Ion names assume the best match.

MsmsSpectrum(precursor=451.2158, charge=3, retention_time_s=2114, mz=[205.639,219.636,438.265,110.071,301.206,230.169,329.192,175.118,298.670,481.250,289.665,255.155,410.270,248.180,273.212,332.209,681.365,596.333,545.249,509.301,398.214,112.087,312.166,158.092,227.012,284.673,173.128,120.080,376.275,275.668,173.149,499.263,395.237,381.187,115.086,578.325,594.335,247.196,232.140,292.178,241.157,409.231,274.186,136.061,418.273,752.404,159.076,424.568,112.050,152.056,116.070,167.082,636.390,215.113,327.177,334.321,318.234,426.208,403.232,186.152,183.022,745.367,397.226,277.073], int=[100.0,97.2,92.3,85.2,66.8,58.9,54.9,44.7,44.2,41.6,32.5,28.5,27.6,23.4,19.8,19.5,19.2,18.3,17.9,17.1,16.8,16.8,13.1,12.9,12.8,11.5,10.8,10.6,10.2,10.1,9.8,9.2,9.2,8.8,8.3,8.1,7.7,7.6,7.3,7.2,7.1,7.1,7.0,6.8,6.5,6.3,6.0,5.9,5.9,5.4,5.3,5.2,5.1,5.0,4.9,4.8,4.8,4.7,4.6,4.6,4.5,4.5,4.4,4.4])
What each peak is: b2++ (219.636); b2+ (438.265); Imm-H (110.071); b1+ (301.206); tag ion (230.169); y3+ (329.192); y1+ (175.118); b4++ (298.670); b4-H2O++ (289.665); b3++ (255.155); a2+ (410.270); a1+ (273.212); b4+ (596.333); y5-H3PO4+ (545.249); b3+ (509.301); y4-H3PO4+ (398.214); Imm-R-NH3 (112.087); y3-NH3+ (312.166); y1-NH3+ (158.092); b4-H2O+ (578.325); y2+ (232.140); int. AS (159.076); y2-NH3+ (215.113); y7-H3PO4+ (745.367)
Call: (+229.16)-AHASLM(+15.99)S(+79.97)PGR
Estimated confidence: 99%
PTMs: a TMT 6/10/11-plex tag on the N-terminus, oxidation on M6 and phosphorylation on S7
Formula: C50[13C]4H92N16[15N]O19PS
Calculated mass: 1350.6318 Da
Precursor mass error: -4.6 ppm
Intensity explained: 64%
Backbone bonds with an ion: 7 of 9

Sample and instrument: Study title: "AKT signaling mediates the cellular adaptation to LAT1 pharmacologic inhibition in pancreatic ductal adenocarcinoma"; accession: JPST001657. Taxon: Homo sapiens. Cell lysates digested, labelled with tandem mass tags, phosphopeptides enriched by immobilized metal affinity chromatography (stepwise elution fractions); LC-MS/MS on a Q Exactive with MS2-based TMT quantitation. Cleavage enzyme: trypsin. Instrument: Q Exactive.